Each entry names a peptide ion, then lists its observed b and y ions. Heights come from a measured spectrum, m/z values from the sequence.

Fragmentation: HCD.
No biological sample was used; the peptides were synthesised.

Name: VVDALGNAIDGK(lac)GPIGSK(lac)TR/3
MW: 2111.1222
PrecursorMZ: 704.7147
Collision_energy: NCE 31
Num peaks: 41
175.119 294 y1
199.144 172 b2
238.645 14 y3++
276.167 189 y2
314.171 407 b3
367.214 20 y6++
385.208 145 b4
415.740 301 y7++
444.251 159 y8++
476.283 162 y3
498.292 116 b5
544.309 64 y9++
555.314 35 b6
563.315 167 y4
572.820 11 y10++
613.325 51 b12++
620.336 999 y5
630.333 51 y11++
669.357 118 b7
686.875 92 y12++
722.394 121 y13++
733.420 229 y6
740.394 241 b8
775.415 21 b16++
779.415 12 y14++
807.926 11 y15++
830.473 477 y7
853.478 55 b9
887.495 725 y8
899.987 7 y17++
957.500 21 y18++
968.505 15 b10
969.513 4 b19++
1087.611 36 y9
1144.632 70 y10
1225.642 19 b12
1259.659 208 y11
1282.664 8 b13
1372.743 34 y12
1443.780 11 y13
1614.845 15 y15

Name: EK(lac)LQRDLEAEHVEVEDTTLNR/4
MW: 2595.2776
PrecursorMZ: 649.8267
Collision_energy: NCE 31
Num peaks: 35
175.119 708 y1
252.150 226 y4++
289.162 224 y2
360.188 198 y6++
402.246 769 y3
421.722 71 b6++
443.250 100 b3
474.243 156 y8++
478.264 753 b7++
503.294 999 y4
507.595 125 b12+++
588.299 45 y10++
604.341 536 y5
656.828 263 y11++
711.355 103 b11++
718.686 419 y18+++
719.368 491 y6
727.410 38 b5
732.354 125 b18+++
756.380 666 y19+++
756.868 67 y13++
821.389 38 y14++
823.086 61 y20+++
825.410 152 b13++
842.437 62 b6
848.411 450 y7
874.944 42 b14++
939.466 143 b15++
947.479 296 y8
996.979 229 b16++
1076.522 118 y9
1077.525 29 y18++
1155.600 31 b9
1175.590 113 y10
1284.643 88 b10

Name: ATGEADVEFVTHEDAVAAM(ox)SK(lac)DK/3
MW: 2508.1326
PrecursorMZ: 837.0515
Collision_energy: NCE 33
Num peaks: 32
147.113 200 y1
173.092 719 b2
230.114 104 b3
262.140 329 y2
359.156 523 b4
384.184 107 y6++
430.193 102 b5
462.256 231 y3
545.220 103 b6
549.288 605 y4
695.319 330 y12++
696.323 422 y5
745.843 168 y13++
751.326 66 b14++
767.360 492 y6
795.377 206 y14++
838.398 999 y7
868.912 384 y15++
933.433 402 y16++
937.466 298 y8
982.967 242 y17++
1008.503 606 y9
1040.481 403 y18++
1075.999 506 y19++
1123.530 469 y10
1140.521 140 y20++
1169.031 456 y21++
1252.573 524 y11
1389.631 474 y12
1490.679 463 y13
1501.644 76 b14
1589.748 115 y14

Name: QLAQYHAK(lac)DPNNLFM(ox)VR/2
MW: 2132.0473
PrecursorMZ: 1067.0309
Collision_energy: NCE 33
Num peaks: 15
175.119 374 y1
242.150 276 b2
313.187 496 b3
441.246 116 b4
568.291 116 y4
741.368 195 b6
812.405 122 b7
946.460 83 y15++
1006.514 999 y8
1012.521 122 b8
1121.541 268 y9
1127.548 200 b9
1321.657 230 y10
1392.694 235 y11
1529.753 91 y12

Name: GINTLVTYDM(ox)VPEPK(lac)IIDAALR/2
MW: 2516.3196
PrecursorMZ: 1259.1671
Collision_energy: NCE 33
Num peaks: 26
171.113 30 b2
175.119 71 y1
285.156 49 b3
288.203 31 y2
359.240 40 y3
386.203 151 b4
430.277 317 y4
499.287 69 b5
545.304 73 y5
598.356 54 b6
647.872 6 y11++
658.388 70 y6
699.404 22 b7
771.472 55 y7
971.588 5 y8
977.494 6 b9
1068.641 307 y9
1124.529 10 b10
1197.684 23 y10
1223.598 7 b11
1294.737 999 y11
1393.805 104 y12
1540.840 42 y13
1655.867 61 y14
1818.931 40 y15
1919.978 55 y16

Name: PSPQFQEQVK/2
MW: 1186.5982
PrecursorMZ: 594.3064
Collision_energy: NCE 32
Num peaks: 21
147.113 200 y1
185.092 271 b2
246.181 57 y2
282.145 9 b3
374.240 35 y3
389.708 5 y6++
410.203 15 b4
453.738 34 y7++
502.264 999 y8++
503.282 97 y4
545.780 119 y9++
557.272 21 b5
631.341 127 y5
685.330 6 b6
778.409 343 y6
814.373 12 b7
906.468 161 y7
942.432 14 b8
1003.521 463 y8
1041.500 3 b9
1090.553 123 y9

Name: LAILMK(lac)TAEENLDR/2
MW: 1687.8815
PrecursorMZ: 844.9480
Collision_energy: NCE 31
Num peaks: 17
175.119 137 y1
185.128 107 b2
290.146 15 y2
298.213 131 b3
403.230 11 y3
411.297 34 b4
474.225 4 y8++
517.273 42 y4
522.294 4 b9++
542.337 22 b5
646.315 50 y5
775.358 27 y6
846.395 999 y7
947.443 148 y8
1147.559 38 y9
1278.599 28 y10
1391.683 13 y11

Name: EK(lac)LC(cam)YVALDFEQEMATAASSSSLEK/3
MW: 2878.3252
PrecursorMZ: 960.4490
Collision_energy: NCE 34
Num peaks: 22
147.113 238 y1
276.155 202 y2
330.166 359 b2
389.239 119 y3
443.250 268 b3
476.271 267 y4
563.304 235 y5
650.336 367 y6
737.368 903 y7
808.405 998 y8
865.412 998 b6
879.442 672 y9
936.450 672 b7
980.490 999 y10
1051.527 762 y11
1182.567 412 y12
1219.048 70 y22++
1246.054 242 b22++
1311.610 336 y13
1367.117 56 b24++
1439.668 118 y14
1568.711 79 y15

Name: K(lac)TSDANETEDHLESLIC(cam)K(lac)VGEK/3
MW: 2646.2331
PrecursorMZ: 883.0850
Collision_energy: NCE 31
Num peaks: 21
147.113 433 y1
276.155 220 y2
302.171 999 b2
333.177 731 y3
389.203 330 b3
396.700 13 y6++
432.245 404 y4
504.230 317 b4
575.267 189 b5
632.361 177 y5
650.768 61 b11++
689.310 39 b6
707.310 25 b12++
800.406 5 y13++
818.353 40 b7
871.889 32 b15++
928.431 40 b16++
1163.470 80 b10
1413.613 15 b12
1542.655 49 b13
1599.805 16 y13

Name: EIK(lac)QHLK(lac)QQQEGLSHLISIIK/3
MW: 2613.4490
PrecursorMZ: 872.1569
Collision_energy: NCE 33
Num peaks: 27
147.113 999 y1
243.134 99 b2
260.197 528 y2
373.281 77 y3
412.274 160 y7++
443.250 108 b3
455.790 125 y8++
460.313 415 y4
540.842 125 y10++
573.397 336 y5
575.317 111 b8++
639.346 105 b9++
686.481 235 y6
703.375 67 b10++
708.367 266 b5
821.452 358 b6
823.540 245 y7
910.572 397 y8
1021.568 512 b7
1078.079 95 b17++
1080.678 476 y10
1149.626 288 b8
1209.720 369 y11
1234.679 93 b20++
1277.685 102 b9
1337.779 98 y12
1405.743 74 b10

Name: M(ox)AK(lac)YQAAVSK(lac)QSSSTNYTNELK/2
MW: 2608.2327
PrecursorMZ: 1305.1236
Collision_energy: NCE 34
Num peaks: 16
147.113 51 y1
219.080 73 b2
419.196 999 b3
503.282 157 y4
582.259 110 b4
604.330 226 y5
767.393 105 y6
781.355 63 b6
881.436 93 y7
982.484 122 y8
1069.516 122 y9
1156.548 80 y10
1243.580 210 y11
1371.639 133 y12
1658.787 177 y14
1828.892 77 y16